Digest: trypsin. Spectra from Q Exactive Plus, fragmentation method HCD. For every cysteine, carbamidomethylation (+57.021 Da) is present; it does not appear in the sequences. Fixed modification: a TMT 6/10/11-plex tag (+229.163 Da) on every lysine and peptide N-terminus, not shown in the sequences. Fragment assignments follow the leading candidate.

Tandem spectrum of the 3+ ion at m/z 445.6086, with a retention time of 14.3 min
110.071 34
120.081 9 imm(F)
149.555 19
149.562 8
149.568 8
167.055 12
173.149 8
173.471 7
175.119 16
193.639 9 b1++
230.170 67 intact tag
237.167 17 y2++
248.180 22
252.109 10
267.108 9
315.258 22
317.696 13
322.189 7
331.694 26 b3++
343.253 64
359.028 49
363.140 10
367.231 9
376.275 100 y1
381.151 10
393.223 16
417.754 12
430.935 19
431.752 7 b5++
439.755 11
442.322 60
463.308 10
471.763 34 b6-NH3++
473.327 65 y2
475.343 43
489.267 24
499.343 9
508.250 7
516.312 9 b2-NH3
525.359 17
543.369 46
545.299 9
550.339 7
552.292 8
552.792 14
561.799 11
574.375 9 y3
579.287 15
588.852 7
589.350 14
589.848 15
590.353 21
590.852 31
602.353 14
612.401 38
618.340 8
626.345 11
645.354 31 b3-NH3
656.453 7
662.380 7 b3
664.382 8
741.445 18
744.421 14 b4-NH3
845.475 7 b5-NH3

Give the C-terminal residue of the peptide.
Lysine, i.e. K.

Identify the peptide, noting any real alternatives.
RFEVTPK 0.98
Looks chimeric with: IVTLENHEHVK, charge 4, m/z 445.01; its peaks: b2 442.322, y2 475.343, b3 543.369, y3 612.401, b4 656.453, y4 741.445